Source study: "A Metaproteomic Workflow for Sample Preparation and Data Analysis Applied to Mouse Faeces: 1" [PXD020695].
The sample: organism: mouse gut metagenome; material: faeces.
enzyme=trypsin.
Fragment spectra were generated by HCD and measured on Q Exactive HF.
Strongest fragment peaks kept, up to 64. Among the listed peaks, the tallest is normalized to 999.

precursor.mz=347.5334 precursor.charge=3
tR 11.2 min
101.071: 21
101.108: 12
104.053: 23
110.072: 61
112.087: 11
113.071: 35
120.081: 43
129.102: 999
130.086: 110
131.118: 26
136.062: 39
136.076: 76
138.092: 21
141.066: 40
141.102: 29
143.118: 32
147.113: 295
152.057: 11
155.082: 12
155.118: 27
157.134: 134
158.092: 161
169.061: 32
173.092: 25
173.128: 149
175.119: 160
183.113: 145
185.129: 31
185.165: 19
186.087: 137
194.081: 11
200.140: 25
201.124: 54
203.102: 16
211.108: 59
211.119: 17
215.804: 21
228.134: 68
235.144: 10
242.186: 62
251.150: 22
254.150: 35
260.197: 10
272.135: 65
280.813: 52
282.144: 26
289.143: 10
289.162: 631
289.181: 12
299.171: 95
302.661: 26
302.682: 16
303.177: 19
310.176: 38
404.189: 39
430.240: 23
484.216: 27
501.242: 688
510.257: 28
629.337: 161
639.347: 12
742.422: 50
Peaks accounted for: 175.119 [y_1 +R] | 289.162 [y_2 +N] | 404.189 [y_3 +D] | 501.242 [y_4 +P] | 629.337 [y_5 +K] | 742.422 [y_6 +L] | 228.134 [b_2 +LN] | 299.171 [b_3 +A] | 158.092 [y_1-17] | 272.135 [y_2-17] | 484.216 [y_4-17] | 211.108 [b_2-17] | 282.144 [b_3-17] | 200.140 [a_2] | 157.134 [internal AL-28] | 185.129 [internal AL] | 186.087 [internal NA] | 242.186 [internal LK] | 101.108 [imm(K)] | 112.087 [imm(R-17)]
Proposed sequence: LNALKPDNR
Probability: 0.99
Also possible: none found
Calculated mass: 1039.5774 Da
Bond coverage: 7 of 8
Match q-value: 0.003
Precursor neutral mass: 1039.578 Da
Residues the ladder does not order: L1-N2